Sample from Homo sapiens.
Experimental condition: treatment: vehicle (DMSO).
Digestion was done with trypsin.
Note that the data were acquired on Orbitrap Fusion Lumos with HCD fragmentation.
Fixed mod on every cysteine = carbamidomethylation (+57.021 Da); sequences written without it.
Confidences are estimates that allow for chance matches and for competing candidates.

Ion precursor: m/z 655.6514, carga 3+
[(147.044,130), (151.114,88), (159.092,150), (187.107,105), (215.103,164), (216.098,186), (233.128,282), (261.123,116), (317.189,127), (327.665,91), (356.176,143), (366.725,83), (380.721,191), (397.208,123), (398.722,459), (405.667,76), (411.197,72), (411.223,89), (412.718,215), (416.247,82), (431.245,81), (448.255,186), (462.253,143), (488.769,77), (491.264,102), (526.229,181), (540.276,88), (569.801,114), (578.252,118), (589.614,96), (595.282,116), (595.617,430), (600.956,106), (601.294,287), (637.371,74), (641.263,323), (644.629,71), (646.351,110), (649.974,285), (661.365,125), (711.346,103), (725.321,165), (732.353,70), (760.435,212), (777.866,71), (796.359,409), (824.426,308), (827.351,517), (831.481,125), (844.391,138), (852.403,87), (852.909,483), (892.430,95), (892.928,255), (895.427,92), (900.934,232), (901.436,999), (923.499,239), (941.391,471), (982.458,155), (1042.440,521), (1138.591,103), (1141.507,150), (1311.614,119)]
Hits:
- YPIEHGIITNWDDMEK(+4.03) (prob. 0.99)
Modified residues: a SILAC label on K16 | Formula: C88H125[2H]4N21O28S | Cleavages seen: 8 of 15 | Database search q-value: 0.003 | Observed mass: 1963.932 Da | Stretches of unproven order: E4-I8, M14-K16
Ion assignments: 901.436 (y15++) | 1042.440 (y8) | 827.351 (y6) | 852.909 (y14++) | 941.391 (y7) | 796.359 (y13++) | 641.263 (y5) | 601.294 (y15+++) | 649.974 (prec-NH3+++) | 233.128 (a2) | 892.928 (y15-NH3++) | 923.499 (b8) | 216.098 (internal TN) | 159.092 (imm(W)) | 462.253 (b8++) | 844.391 (y14-NH3++) | 261.123 (b2) | 569.801 (b10++) | 711.346 (b12-H2O++) | 1138.591 (b10) | 892.430 (y15-H2O++) | 411.223 (y3) | 405.667 (y6-NH3++) | 777.866 (b13++)